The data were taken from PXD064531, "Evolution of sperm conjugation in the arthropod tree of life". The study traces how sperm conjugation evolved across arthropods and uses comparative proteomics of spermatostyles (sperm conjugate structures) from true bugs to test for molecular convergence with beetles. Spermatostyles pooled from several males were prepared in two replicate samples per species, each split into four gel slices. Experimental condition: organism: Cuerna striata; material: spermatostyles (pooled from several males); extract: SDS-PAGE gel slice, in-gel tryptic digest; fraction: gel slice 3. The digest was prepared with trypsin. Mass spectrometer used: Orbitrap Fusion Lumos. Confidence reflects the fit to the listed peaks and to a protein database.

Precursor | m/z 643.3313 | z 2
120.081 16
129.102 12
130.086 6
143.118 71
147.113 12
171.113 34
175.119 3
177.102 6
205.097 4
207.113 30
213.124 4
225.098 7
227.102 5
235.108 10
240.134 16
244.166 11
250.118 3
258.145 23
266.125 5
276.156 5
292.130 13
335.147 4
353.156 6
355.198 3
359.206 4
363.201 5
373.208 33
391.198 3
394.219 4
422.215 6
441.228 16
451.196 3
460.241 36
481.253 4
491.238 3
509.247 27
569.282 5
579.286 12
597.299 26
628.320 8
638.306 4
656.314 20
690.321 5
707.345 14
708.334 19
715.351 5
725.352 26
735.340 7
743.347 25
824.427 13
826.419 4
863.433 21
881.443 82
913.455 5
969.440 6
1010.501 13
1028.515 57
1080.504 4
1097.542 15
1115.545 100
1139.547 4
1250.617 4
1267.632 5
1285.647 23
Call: GISFGVQHSPEK
Match probability: 99%
Theoretical neutral mass: 1284.6463 Da | Precursor error: +1.4 ppm | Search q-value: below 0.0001 | Order not fixed by the main ion series: G1-I2
Marked peaks: {"120.081": "imm(F)", "129.102": "y1-H2O", "130.086": "y1-NH3", "143.118": "a2", "147.113": "y1", "171.113": "b2", "177.102": "internal-FG-CO", "205.097": "internal-FG", "207.113": "internal-SF-CO", "225.098": "internal-HS", "227.102": "internal-PE", "235.108": "internal-SF", "240.134": "b3-H2O", "258.145": "b3", "266.125": "internal-QH", "276.156": "y2", "292.130": "internal-SFG", "335.147": "internal-QHS-H2O", "353.156": "internal-QHS", "355.198": "y3-H2O", "373.208": "y3", "391.198": "internal-SFGV", "422.215": "internal-GVQH", "441.228": "y8 2+", "451.196": "internal-HSPE", "460.241": "y4", "579.286": "y5-H2O", "597.299": "y5", "707.345": "y6-H2O", "708.334": "y6-NH3", "725.352": "y6", "824.427": "y7", "826.419": "b8", "863.433": "y8-H2O", "881.443": "y8", "913.455": "b9", "1010.501": "b10", "1028.515": "y9", "1097.542": "y10-H2O", "1115.545": "y10", "1139.547": "b11", "1285.647": "precursor"}